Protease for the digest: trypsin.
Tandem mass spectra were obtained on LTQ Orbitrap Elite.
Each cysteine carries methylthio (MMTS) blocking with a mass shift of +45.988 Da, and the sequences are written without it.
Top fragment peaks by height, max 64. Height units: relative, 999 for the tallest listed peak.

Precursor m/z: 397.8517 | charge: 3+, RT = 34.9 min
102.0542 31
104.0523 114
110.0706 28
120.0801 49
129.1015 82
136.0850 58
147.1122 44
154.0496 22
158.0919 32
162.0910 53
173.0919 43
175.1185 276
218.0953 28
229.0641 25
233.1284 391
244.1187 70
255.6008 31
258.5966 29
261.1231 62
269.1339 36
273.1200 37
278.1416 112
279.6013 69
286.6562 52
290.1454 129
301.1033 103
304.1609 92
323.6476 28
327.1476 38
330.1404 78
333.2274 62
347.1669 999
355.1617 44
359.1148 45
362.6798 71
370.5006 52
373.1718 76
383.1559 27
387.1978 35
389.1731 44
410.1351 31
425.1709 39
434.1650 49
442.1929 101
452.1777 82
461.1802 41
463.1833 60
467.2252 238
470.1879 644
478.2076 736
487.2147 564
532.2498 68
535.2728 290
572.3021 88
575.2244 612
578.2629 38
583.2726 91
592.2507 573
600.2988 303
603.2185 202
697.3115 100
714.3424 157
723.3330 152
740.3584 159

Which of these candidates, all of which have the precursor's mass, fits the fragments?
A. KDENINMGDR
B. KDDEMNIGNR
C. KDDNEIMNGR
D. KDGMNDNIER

Answer A: KDENINMGDR. Match counts for b and y ions: 9 for A, 1 for B, 1 for C and 2 for D.

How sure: 99%
Peak assignments:
  175.1185 y1+
  290.1454 y2+
  347.1669 y3+
  478.2076 y4+
  592.2507 y5+
  373.1718 b3+
  487.2147 b4+
  600.2988 b5+
  714.3424 b6+
  158.0919 y1-NH3+
  273.1200 y2-NH3+
  330.1404 y3-NH3+
  461.1802 y4-NH3+
  575.2244 y5-NH3+
  355.1617 b3-H2O+
  470.1879 b4-NH3+
  583.2726 b5-NH3+
  697.3115 b6-NH3+
  572.3021 a5+
  102.0542 imm(E)
  104.0523 imm(M)